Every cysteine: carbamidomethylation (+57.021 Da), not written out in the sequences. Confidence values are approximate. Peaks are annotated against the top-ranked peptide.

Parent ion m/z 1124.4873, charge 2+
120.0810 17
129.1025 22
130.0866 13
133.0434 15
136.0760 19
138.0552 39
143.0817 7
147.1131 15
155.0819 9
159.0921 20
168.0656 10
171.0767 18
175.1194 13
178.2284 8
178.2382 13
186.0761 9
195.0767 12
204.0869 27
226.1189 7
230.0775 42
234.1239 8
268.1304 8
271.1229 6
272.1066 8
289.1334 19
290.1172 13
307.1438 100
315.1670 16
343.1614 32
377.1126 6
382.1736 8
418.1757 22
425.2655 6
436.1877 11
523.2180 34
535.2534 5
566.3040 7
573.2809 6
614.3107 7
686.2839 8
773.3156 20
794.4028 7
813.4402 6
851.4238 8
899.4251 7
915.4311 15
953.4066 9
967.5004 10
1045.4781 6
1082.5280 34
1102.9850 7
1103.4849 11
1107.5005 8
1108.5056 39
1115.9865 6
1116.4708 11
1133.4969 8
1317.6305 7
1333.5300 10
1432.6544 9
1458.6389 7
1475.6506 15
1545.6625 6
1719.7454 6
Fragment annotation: Imm-F at 120.0810 | y1-H2O at 129.1025 | y1-NH3 at 130.0866 | Imm-C(cam) at 133.0434 | Imm-Y at 136.0760 | y1 at 147.1131 | Imm-W at 159.0921 | b2 at 230.0775 | y2-H2O at 289.1334 | y2-NH3 at 290.1172 | y2 at 307.1438 | a3 at 315.1670 | b3 at 343.1614 | internal SEC at 377.1126 | y3-H2O at 418.1757 | y3 at 436.1877 | y4 at 523.2180 | internal WTER at 573.2809 | y5 at 686.2839 | y6 at 773.3156 | b7 at 915.4311 | y15++ at 953.4066 | y17++ at 1045.4781 | prec-NH3++ at 1115.9865 | y11 at 1333.5300 | b12-NH3 at 1458.6389 | b12 at 1475.6506 | b13-NH3 at 1545.6625 | y14 at 1719.7454
Candidate: (carb)-DAIWTERPFNSDSYSECK
Chance of being right: 90%
Other contenders: nothing close
Modified residues: carbamylation on the N-terminus; Theoretical neutral mass: 2246.9539 Da; From protein: Target of Nesh-SH3 (ABI3BP, Q7Z7G0); Measured neutral mass: 2246.960 Da; Residues the ladder does not order: T5-R7, P8-D12

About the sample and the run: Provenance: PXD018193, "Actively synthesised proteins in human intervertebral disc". Sample species: Homo sapiens. The sample: material: nucleus pulposus; clinical group: adolescent idiopathic scoliosis (young, non-degenerated); treatment: ex vivo explant culture with heavy arginine and lysine in hypoxia (1% oxygen); time: 7 days; medium: arginine- and lysine-free alpha-MEM with 10% dialysed FBS, Arg6 and Lys4. The protease here was trypsin. For these measurements the instrument was Orbitrap Fusion Lumos and fragmentation was done by HCD.